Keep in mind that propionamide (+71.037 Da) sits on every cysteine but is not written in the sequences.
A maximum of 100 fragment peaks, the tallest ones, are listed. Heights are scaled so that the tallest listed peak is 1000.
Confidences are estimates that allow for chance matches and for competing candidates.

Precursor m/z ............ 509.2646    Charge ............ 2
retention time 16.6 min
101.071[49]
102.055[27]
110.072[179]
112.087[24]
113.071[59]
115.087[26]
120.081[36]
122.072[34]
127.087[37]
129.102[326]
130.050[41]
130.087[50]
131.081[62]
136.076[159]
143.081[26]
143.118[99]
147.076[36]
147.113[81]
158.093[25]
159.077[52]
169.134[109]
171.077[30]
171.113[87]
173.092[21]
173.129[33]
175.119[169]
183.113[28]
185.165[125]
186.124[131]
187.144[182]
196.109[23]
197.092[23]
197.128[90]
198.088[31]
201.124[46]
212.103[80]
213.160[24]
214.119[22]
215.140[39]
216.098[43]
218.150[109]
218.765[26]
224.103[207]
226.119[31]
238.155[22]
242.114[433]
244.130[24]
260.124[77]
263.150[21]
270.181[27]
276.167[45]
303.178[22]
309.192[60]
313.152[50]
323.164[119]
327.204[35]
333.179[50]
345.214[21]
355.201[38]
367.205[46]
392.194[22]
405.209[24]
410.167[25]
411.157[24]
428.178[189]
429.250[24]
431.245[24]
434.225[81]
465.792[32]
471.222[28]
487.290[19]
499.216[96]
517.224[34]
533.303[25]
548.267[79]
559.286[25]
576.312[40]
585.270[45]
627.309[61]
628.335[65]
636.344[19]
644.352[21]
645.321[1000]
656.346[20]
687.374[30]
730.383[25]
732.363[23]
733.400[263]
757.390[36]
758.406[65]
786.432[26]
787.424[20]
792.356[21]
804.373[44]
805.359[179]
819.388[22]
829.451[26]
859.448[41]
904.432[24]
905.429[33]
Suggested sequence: ASTIPNTDAK, 99%
Calculated monoisotopic mass: 1016.5138 Da
Precursor mass error: +0.8 ppm
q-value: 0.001
Observed mass: 1016.515 Da
Peak annotations:
y1: 147.113
y2: 218.150
y3: 333.179
y4: 434.225
y5: 548.267
y6: 645.321
y6^2: 323.164
y7: 758.406
y8: 859.448
b2: 159.077
b3: 260.124
y1-H2O: 129.102
y1-NH3: 130.087
y2-NH3: 201.124
y6-H2O: 627.309
b3-H2O: 242.114
b4-H2O: 355.201
a2: 131.081
internal PNT: 313.152
internal PNTD: 428.178
internal PNTDA: 499.216

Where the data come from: The digestion used trypsin. Acquisition was done on Q Exactive.